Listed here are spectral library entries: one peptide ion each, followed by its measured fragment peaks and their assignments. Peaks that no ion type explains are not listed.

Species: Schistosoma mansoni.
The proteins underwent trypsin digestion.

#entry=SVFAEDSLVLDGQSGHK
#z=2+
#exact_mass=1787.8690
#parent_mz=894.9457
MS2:
129.102 / 0.094 y1-H2O,
159.113 / 0.341 a2,
187.108 / 0.265 b2,
191.119 / 0.087 internal-FA-CO,
219.113 / 0.148 internal-FA,
284.173 / 0.083 y2,
334.176 / 0.312 b3,
341.195 / 0.047 y3,
348.157 / 0.045 internal-FAE,
387.204 / 0.039 b4-H2O,
428.227 / 0.119 y4,
463.184 / 0.120 internal-FAED,
596.285 / 0.043 y6-NH3,
613.305 / 0.598 y6,
718.306 / 0.055 b7-H2O,
728.335 / 0.384 y7,
823.410 / 0.048 y8-H2O,
841.417 / 1.000 y8,
922.480 / 0.050 y9-H2O,
940.487 / 0.576 y9,
1053.573 / 0.254 y10,
1140.602 / 0.342 y11,
1255.624 / 0.468 y12,
1366.656 / 0.049 y13-H2O,
1384.667 / 0.276 y13,
1437.694 / 0.051 y14-H2O,
1455.708 / 0.197 y14
P(correct): 99%

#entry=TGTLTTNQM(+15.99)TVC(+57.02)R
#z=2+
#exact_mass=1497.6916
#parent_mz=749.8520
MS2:
159.077 / 0.202 b2,
175.119 / 0.243 y1,
187.144 / 0.127 internal-TL-CO,
215.139 / 0.116 internal-TL,
242.114 / 0.512 b3-H2O,
260.124 / 0.615 b3,
335.150 / 0.350 y2,
355.197 / 0.114 b4-H2O,
535.263 / 0.161 y4,
860.403 / 0.241 y7-CH4SO,
924.406 / 0.605 y7,
961.449 / 0.781 y8-CH4SO,
1025.446 / 0.259 y8,
1062.499 / 1.000 y9-CH4SO,
1126.501 / 0.525 y9,
1175.584 / 0.171 y10-CH4SO
P(correct): 99%